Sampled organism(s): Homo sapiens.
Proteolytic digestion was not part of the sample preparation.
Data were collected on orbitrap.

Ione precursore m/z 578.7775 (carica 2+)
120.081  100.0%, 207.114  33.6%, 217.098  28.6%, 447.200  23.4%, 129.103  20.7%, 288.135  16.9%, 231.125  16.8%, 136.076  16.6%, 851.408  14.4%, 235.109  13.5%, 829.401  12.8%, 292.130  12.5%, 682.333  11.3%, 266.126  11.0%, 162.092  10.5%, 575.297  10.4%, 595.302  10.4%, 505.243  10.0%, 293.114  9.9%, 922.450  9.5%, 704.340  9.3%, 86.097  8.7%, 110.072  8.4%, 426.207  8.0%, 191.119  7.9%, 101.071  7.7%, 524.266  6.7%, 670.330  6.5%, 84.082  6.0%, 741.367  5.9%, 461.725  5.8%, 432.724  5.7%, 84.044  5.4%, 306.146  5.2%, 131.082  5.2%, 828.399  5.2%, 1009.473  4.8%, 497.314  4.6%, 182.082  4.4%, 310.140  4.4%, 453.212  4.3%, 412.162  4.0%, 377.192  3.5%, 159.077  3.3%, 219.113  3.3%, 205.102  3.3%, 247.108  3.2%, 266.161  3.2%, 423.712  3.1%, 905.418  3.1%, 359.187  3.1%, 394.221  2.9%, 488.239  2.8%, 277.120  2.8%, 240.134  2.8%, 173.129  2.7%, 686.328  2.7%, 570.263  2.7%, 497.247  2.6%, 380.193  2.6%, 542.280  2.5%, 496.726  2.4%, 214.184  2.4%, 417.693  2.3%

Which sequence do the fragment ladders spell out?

The 2+ precursor ion, m/z 578.7775, has neutral mass 1155.540 Da.

y fragments, read from the C-terminus, starting with one water and one proton (19.018):
y1 182.082: +163.064 = Y
y2 310.140: +128.058 = Q
y3 447.200: +137.060 = H
y4 575.297: +128.097 = K
y5 704.340: +129.043 = E
y6 851.408: +147.068 = F
y7 922.450: +71.042 = A
y8 1009.473: +87.023 = S
The whole peptide (MH+) lies 147.07 above the last y ion, matching F

With a proton (1.007) as the starting point, the b ladder from the N-terminus reads:
b2 235.109: +234.102 = a gap that fits A + Y, or F + S, or H + P (order open)
b3 306.146: +71.037 = A
b4 453.212: +147.066 = F

The sequence assigned to this spectrum is FSAFEKHQY, and its computed mass is 1155.535 Da.

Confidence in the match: confident, 99%
Peaks accounted for: 182.082 [y1], 310.140 [y2], 447.200 [y3], 575.297 [y4], 704.340 [y5], 851.408 [y6], 426.207 [y6 2+], 922.450 [y7], 461.725 [y7 2+], 1009.473 [y8], 505.243 [y8 2+], 235.109 [b2], 306.146 [b3], 453.212 [b4], 488.239 [b8 2+], 292.130 [y2-H2O], 293.114 [y2-NH3], 686.328 [y5-H2O], 417.693 [y6-NH3 2+], 905.418 [y7-NH3], 496.726 [y8-NH3 2+], 217.098 [b2-H2O], 288.135 [b3-H2O], 829.401 [b7-H2O], 207.114 [a2], 570.263 [p-NH3 2+], 131.082 [internal-SA-CO], 159.077 [internal-SA], 191.119 [internal-AF-CO], 219.113 [internal-AF], 266.126 [internal-HQ], 266.161 [internal-KH], 277.120 [internal-FE], 394.221 [internal-KHQ], 84.044 [imm. E-H2O], 84.082 [imm. K-NH3], 101.071 [imm. Q], 110.072 [imm. H], 120.081 [imm. F], 136.076 [imm. Y]